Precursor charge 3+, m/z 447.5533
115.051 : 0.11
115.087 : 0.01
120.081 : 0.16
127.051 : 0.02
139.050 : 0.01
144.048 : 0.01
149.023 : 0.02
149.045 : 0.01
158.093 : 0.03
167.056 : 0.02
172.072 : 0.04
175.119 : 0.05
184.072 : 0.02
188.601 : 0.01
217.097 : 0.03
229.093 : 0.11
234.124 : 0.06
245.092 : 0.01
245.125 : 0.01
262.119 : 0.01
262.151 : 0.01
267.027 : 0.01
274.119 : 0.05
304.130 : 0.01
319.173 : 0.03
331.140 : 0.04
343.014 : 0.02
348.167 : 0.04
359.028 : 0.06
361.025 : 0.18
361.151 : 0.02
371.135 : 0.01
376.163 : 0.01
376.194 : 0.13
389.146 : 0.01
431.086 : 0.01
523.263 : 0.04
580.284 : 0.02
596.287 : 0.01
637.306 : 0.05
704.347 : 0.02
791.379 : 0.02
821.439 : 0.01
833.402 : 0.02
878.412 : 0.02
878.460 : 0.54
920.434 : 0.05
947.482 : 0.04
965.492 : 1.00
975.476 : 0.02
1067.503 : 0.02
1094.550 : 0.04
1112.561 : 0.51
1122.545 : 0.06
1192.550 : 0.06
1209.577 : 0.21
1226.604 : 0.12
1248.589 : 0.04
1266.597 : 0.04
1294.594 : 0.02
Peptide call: NGGPEPQATNIDK (prob. 35%) or none of these (prob. 65%)
Neutral mass: 1339.638 Da
What each peak is:
115.051 : 0.11 <unassigned>
115.087 : 0.01 <unassigned>
120.081 : 0.16 <unassigned>
127.051 : 0.02 <unassigned>
139.050 : 0.01 <unassigned>
144.048 : 0.01 <unassigned>
149.023 : 0.02 <unassigned>
149.045 : 0.01 <unassigned>
158.093 : 0.03 <unassigned>
167.056 : 0.02 <unassigned>
172.072 : 0.04 <b2>
175.119 : 0.05 <unassigned>
184.072 : 0.02 <unassigned>
188.601 : 0.01 <unassigned>
217.097 : 0.03 <unassigned>
229.093 : 0.11 <b3>
234.124 : 0.06 <unassigned>
245.092 : 0.01 <unassigned>
245.125 : 0.01 <unassigned>
262.119 : 0.01 <unassigned>
262.151 : 0.01 <unassigned>
267.027 : 0.01 <unassigned>
274.119 : 0.05 <unassigned>
304.130 : 0.01 <unassigned>
319.173 : 0.03 <unassigned>
331.140 : 0.04 <unassigned>
343.014 : 0.02 <unassigned>
348.167 : 0.04 <unassigned>
359.028 : 0.06 <unassigned>
361.025 : 0.18 <unassigned>
361.151 : 0.02 <unassigned>
371.135 : 0.01 <unassigned>
376.163 : 0.01 <unassigned>
376.194 : 0.13 <unassigned>
389.146 : 0.01 <unassigned>
431.086 : 0.01 <unassigned>
523.263 : 0.04 <unassigned>
580.284 : 0.02 <unassigned>
596.287 : 0.01 <unassigned>
637.306 : 0.05 <unassigned>
704.347 : 0.02 <unassigned>
791.379 : 0.02 <unassigned>
821.439 : 0.01 <unassigned>
833.402 : 0.02 <unassigned>
878.412 : 0.02 <unassigned>
878.460 : 0.54 <unassigned>
920.434 : 0.05 <unassigned>
947.482 : 0.04 <unassigned>
965.492 : 1.00 <unassigned>
975.476 : 0.02 <unassigned>
1067.503 : 0.02 <unassigned>
1094.550 : 0.04 <y10-H2O>
1112.561 : 0.51 <y10>
1122.545 : 0.06 <unassigned>
1192.550 : 0.06 <unassigned>
1209.577 : 0.21 <y12-NH3>
1226.604 : 0.12 <y12>
1248.589 : 0.04 <unassigned>
1266.597 : 0.04 <unassigned>
1294.594 : 0.02 <unassigned>

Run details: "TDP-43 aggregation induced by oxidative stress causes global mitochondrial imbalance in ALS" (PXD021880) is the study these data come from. The sample was prepared from Mus musculus. Protease for the digest: trypsin. Data acquired on Q Exactive HF. The peak lists were processed by MaxQuant, which moves fragments of known charge to their 1+ m/z.